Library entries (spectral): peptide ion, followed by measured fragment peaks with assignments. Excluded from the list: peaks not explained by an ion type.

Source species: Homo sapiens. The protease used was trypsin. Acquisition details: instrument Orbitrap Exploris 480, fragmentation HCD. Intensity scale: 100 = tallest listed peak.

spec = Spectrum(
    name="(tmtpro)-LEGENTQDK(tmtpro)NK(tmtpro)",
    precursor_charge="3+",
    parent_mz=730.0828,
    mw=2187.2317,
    mz=[305.214, 1191.581, 418.298, 499.336, 451.319, 547.342, 565.361, 733.404, 869.464, 885.976, 847.446, 390.303, 724.079, 1112.691, 948.494, 728.425, 997.657, 1076.548, 821.454, 812.443],
    intensity=[100, 73, 72, 65, 58, 49, 47, 42, 33, 32, 31, 23, 21, 21, 19, 18, 17, 17, 16, 15],
    label=["cleaved tag", "b8", "b1", "y3++", "y1", "b2", "y2", "b4", "b10++", "y10++", "b5", "a1", "prec-H2O+++", "y4", "b6", "y7++", "y3", "b7", "y9++", "b9++"]
)
Probability: 0.99